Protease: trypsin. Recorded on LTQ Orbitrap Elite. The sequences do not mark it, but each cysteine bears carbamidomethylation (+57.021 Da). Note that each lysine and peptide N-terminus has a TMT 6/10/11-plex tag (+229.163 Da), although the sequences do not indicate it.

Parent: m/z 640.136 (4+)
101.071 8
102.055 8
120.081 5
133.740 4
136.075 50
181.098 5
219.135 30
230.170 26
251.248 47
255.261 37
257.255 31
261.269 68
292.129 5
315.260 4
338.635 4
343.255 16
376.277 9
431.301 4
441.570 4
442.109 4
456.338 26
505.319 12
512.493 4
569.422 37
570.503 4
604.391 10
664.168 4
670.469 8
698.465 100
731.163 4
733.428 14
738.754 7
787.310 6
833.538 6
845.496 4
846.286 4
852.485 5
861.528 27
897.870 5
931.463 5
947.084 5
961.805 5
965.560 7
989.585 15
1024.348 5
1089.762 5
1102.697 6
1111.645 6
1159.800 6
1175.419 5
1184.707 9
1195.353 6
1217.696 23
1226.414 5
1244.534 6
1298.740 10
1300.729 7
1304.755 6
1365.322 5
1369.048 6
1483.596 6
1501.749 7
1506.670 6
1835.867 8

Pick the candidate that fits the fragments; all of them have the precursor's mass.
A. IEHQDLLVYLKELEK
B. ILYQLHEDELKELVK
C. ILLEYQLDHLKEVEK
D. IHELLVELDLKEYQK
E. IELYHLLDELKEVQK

C (ILLEYQLDHLKEVEK).

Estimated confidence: very high
Peak assignments: Imm-Q at 101.071, Imm-E at 102.055, Imm-Y at 136.075, whole tag at 230.170, YQ internal at 292.129, a1 at 315.260, b1 at 343.255, y1 at 376.277, b2 at 456.338, y2 at 505.319, b3 at 569.422, y3 at 604.391, a4 at 670.469, b4 at 698.465, y4 at 733.428, a5 at 833.538, b5 at 861.528, b6 at 989.585, b8 at 1217.696